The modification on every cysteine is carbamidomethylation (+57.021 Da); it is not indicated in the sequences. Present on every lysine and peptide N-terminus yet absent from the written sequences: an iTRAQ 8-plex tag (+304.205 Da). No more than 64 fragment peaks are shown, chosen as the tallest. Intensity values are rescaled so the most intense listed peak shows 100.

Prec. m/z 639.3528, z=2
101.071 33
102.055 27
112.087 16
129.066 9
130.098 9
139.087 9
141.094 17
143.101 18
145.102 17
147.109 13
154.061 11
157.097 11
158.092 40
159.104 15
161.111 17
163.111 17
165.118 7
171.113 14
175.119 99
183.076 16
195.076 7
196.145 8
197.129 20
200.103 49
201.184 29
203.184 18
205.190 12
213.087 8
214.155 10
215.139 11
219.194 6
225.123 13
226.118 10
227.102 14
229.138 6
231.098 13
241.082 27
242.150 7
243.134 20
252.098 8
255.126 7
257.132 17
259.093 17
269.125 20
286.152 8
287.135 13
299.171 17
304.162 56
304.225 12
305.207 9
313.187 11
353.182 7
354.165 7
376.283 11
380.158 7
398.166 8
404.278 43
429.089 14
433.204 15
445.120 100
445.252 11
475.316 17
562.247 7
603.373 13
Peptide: VAQLEEER
Probability: 0.99
Next best: nothing close
Mods: only the fixed ones; Elemental formula: C47[13C]7H92N15[15N]O19; Calculated monoisotopic mass: 1276.6930 Da; Precursor mass error: -1.5 ppm; Share of listed intensity explained: 36%; Cleavages seen: 7 of 7; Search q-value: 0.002
Explained peaks: y1 = 175.119 | y2 = 304.162 | y3 = 433.204 | y4 = 562.247 | b1 = 404.278 | b2 = 475.316 | b3 = 603.373 | y1-NH3 = 158.092 | y2-H2O = 286.152 | y2-NH3 = 287.135 | a1 = 376.283 | internal AQL = 313.187 | immonium Q = 101.071 | immonium E = 102.055 | immonium R-NH3 = 112.087 | whole tag = 305.207

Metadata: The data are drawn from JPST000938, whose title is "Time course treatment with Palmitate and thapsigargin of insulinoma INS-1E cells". The sample material stems from Rattus rattus. Sample conditions: material: INS-1E insulinoma cells; strain: INS-1E. Proteins were cut into peptides with trypsin. The fragmentation method was HCD, and the measurements were made on LTQ Orbitrap Velos.